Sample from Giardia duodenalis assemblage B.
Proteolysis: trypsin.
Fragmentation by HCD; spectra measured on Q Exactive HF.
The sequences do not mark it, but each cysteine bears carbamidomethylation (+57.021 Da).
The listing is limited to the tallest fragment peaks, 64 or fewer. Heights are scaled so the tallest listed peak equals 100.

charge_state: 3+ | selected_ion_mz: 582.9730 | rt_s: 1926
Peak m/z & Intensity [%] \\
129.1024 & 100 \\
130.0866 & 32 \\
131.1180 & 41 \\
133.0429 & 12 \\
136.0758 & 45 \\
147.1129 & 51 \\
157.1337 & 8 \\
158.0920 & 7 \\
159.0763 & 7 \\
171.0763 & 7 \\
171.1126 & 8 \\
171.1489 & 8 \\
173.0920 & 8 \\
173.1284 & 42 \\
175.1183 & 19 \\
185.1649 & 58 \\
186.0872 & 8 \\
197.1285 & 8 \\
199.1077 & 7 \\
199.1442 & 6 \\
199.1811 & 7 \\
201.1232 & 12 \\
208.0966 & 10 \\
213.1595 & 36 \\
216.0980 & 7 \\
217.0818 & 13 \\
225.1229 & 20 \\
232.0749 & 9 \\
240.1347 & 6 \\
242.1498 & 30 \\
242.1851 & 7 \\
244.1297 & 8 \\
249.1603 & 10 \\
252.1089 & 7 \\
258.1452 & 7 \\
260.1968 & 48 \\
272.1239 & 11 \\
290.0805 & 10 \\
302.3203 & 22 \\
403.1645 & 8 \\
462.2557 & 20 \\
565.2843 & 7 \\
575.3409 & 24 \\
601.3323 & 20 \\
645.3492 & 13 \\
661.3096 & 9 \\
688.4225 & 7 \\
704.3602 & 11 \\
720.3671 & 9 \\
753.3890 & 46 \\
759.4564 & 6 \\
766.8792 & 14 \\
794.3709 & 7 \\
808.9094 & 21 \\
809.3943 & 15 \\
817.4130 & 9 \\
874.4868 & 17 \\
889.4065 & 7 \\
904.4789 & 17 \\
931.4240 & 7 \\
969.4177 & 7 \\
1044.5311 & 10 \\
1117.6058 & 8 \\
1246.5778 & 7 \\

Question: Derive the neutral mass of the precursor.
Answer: The neutral mass is 1745.897 Da, from (m/z − 1.00728) × 3.

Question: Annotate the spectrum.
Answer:
- y1 +K, 147.1129
- y2 +L, 260.1968
- y4 +SD, 462.2557
- y5 +I, 575.3409
- y6 +I, 688.4225
- y7 +A, 759.4564
- y8 +D, 874.4868
- y10 +DK, 1117.6058
- y12^2 +TA, 645.3492
- y14^2 +SE, 753.3890
- y15^2 +Q, 817.4130
- b2 +LQ, 242.1498
- y1-H2O, 129.1024
- y1-NH3, 130.0866
- y2-H2O, 242.1851
- y15-NH3^2, 808.9094
- b2-NH3, 225.1229

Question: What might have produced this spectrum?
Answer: LQSETADKDAIISDLK
Posterior probability: 0.99

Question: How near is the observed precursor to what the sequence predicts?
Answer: Theory gives m/z 582.9755; the error is then -4.3 ppm.

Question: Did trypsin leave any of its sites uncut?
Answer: n = 1; after K8.

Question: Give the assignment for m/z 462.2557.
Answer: Peak m/z 462.2557 -> y4: the last 4 residues (SDLK), charge 1+.

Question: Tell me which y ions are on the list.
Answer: y1, y2, y4, y5, y6, y7, y8, y10, y12, y14 and y15.